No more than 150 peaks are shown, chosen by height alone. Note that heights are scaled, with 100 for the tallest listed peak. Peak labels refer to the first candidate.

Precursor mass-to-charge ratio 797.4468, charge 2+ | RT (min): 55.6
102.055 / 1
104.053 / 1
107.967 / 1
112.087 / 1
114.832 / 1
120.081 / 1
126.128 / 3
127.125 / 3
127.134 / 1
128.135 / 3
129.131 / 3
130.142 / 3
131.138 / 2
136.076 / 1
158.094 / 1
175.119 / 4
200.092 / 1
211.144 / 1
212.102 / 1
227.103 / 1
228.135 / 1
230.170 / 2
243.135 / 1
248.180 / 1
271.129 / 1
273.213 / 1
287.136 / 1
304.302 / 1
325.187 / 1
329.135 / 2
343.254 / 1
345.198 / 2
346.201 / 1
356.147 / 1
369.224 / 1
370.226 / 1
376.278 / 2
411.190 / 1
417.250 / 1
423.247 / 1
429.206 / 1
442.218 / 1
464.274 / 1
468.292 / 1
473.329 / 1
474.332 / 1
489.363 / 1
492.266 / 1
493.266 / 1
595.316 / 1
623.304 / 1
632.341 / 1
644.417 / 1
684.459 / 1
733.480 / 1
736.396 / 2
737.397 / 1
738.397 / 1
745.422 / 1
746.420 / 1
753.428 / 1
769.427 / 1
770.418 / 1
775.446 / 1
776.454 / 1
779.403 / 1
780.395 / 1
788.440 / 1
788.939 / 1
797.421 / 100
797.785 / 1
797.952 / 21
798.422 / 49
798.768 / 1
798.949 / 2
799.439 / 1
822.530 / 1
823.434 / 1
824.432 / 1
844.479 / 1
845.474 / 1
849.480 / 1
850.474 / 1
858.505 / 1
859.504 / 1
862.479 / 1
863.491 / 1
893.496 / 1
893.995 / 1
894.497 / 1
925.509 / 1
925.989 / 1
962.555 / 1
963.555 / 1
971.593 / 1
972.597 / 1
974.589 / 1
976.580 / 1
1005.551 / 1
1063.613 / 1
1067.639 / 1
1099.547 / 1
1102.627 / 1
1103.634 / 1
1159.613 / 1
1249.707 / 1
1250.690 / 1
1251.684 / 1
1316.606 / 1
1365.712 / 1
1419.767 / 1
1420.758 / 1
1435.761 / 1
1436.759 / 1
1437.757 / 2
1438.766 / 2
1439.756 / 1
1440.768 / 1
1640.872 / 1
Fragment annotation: 102.055 (imm(E)); 104.053 (imm(M)); 112.087 (imm(R-NH3)); 120.081 (imm(F)); 126.128 (reporter ion); 127.125 (reporter ion); 127.134 (reporter ion); 128.135 (reporter ion); 129.131 (reporter ion); 130.142 (reporter ion); 131.138 (reporter ion); 158.094 (y1-NH3+); 175.119 (y1+); 230.170 (whole tag); 287.136 (y2-NH3+); 345.198 (b1+); 346.201 (b1+ isotope); 417.250 (y3+); 464.274 (a2+); 492.266 (b2+); 493.266 (b2+ isotope); 595.316 (a3+); 623.304 (b3+); 632.341 (y5+); 736.396 (b4+); 737.397 (b4+ isotope); 738.397 (b4+ 2nd isotope); 745.422 (y6+); 746.420 (y6+ isotope); 788.440 (precursor-H2O++); 788.939 (precursor-H2O++ isotope); 849.480 (b5+); 858.505 (y7+); 859.504 (y7+ isotope); 962.555 (b6+); 963.555 (b6+ isotope); 971.593 (y8+); 972.597 (y8+ isotope); 1063.613 (b7+); 1102.627 (y9+); 1103.634 (y9+ isotope); 1249.707 (y10+); 1419.767 (b10+); 1420.758 (b10+ isotope)
What it could be:
- (+229.16)-DFMILLTNLER - 0.99
Precursor error: -0.5 ppm; Explained intensity: 17%; Measured neutral mass: 1592.879 Da; Residues the ladder does not order: L9-E10
Likely also present: (+229.16)-TSLIMSLVSEEFPEEVPPR (3+, m/z 797.09): 369.224 (y3+); 468.292 (y4+); 644.417 (b4+); 823.434 (y7+); 1099.547 (y9+)

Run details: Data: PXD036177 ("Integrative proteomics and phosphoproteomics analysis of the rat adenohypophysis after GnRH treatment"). The sample was taken from Rattus norvegicus. Sample conditions: material: adenohypophysis; multiplexed conditions: negative control and GnRH (gonadorelin) treated. Protein cleavage by trypsin. Run on Q Exactive HF, fragmented with HCD.